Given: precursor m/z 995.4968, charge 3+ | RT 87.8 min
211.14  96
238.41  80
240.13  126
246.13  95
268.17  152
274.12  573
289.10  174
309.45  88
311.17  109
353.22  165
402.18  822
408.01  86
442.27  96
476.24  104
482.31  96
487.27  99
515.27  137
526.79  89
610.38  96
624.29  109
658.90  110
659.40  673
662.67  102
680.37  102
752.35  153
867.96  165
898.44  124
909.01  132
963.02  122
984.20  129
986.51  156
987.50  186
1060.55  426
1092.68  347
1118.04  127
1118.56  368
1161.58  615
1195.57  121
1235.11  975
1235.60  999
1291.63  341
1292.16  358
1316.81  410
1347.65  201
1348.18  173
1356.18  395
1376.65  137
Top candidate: LC[Carbamidomethyl]QIFSDLNATYRTIQGHLQSENFK selected as M+1
Est. probability: 0.90
Mods: carbamidomethylation on C2; Formula: C131H203N37O41S; Explained intensity: 39%; Bonds covered: 8 of 24; Protein match: U2 snRNP-associated SURP motif-containing protein (U2SURP, O15042); Location: 623-647; Measured neutral mass: 2983.469 Da (M+1 peak); Residues the ladder does not order: L1-C2, L8-L19, S21-K25
Ions assigned: a2 = 246.13; b2 = 274.12; b3 = 402.18; a4 = 487.27; b4 = 515.27; y5 = 624.29; y6 = 752.35; y18++ = 1060.55; y19++ = 1118.04; y20++ = 1161.58; y21++ = 1235.11; y22++ = 1291.63

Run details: Sample organism: Homo sapiens. Conditions of this sample: strain: U2OS; treatment: hydroxyurea; time: 2 h; extract: His10-SUMO-2 conjugate purification (denaturing). The sample was digested using trypsin. Fragment ions were generated by HCD.